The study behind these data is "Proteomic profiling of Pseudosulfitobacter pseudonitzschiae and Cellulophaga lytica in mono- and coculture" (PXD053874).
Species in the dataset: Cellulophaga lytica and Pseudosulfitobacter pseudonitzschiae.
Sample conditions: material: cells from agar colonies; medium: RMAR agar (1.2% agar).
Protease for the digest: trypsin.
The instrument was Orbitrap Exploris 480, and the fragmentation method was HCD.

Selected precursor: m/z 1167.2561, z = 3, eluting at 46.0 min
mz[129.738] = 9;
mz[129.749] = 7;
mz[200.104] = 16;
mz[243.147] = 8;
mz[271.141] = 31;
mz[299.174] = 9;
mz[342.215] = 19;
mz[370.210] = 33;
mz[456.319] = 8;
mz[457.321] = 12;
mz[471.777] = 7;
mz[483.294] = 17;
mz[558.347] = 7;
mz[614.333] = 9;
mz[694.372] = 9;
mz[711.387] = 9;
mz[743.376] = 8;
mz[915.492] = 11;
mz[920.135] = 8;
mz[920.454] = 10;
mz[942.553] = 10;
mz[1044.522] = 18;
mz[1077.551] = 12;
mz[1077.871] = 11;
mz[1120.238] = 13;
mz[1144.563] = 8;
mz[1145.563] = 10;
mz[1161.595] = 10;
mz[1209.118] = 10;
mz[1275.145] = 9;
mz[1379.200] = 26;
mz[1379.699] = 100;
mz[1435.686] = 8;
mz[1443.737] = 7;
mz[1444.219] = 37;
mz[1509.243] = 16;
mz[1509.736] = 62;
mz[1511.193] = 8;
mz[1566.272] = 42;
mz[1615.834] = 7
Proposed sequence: AAGAVIMEPIMKMEVLTPEENMGDIVGDLNRR
Conf.: 0.90
Theoretical neutral mass: 3498.7343 Da
Intensity explained: 36%
Source protein: Elongation factor G (fusA, F0REZ0)
Location: 610-641
Order not fixed by the main ion series: A1-G3, P9-K12, M13-D24, I25-D28, L29-R32
Labelled peaks:
558.347 → y4
942.553 → y8
471.777 → y8²⁺
1144.563 → y20²⁺
1379.200 → y24²⁺
1443.737 → y25²⁺ +E
1509.243 → y26²⁺ +M
200.104 → b3 +AAG
271.141 → b4 +A
370.210 → b5 +V
483.294 → b6 +I
614.333 → b7 +M
743.376 → b8 +E
243.147 → a4
342.215 → a5
1161.595 → p-NH3³⁺
299.174 → internal AGAV